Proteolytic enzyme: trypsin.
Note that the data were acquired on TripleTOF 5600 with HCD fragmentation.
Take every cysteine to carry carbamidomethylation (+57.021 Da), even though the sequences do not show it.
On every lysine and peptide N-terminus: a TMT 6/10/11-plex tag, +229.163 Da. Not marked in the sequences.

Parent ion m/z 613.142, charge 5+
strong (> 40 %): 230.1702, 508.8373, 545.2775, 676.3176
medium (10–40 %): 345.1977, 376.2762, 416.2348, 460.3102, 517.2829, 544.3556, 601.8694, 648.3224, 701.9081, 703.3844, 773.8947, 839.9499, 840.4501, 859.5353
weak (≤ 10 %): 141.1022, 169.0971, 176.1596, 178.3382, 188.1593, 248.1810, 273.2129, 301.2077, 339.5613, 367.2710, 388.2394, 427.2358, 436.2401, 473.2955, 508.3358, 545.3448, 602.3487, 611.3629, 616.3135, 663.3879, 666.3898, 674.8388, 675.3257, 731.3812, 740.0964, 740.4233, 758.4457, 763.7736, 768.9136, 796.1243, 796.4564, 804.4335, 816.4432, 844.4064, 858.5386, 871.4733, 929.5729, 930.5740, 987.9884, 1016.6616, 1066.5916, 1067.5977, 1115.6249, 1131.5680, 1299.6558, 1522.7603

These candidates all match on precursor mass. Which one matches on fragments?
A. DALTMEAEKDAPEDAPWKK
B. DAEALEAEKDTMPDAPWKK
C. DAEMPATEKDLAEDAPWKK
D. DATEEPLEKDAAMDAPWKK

Candidate C.

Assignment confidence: very high
Labelled peaks: internal PA-CO 141.10; internal PA 169.10; whole tag 230.17; y4+++ 339.56; b1 345.20; y2++ 367.27; y1 376.28; a2 388.24; b2 416.23; y3++ 460.31; internal KD 473.30; y4++ 508.84; a3 517.28; y5++ 544.36; b3 545.28; y6++ 601.87; a4 648.32; y7++ 666.39; b4 676.32; y8++ 701.91; internal TEKD 703.38; y13+++ 740.10; y9++ 758.45; y14+++ 763.77; b10++ 773.89; y15+++ 796.12; y15+++ isotope 796.46; b6 844.41; internal PATEKD 871.47; b14++ 987.99; y4 1016.66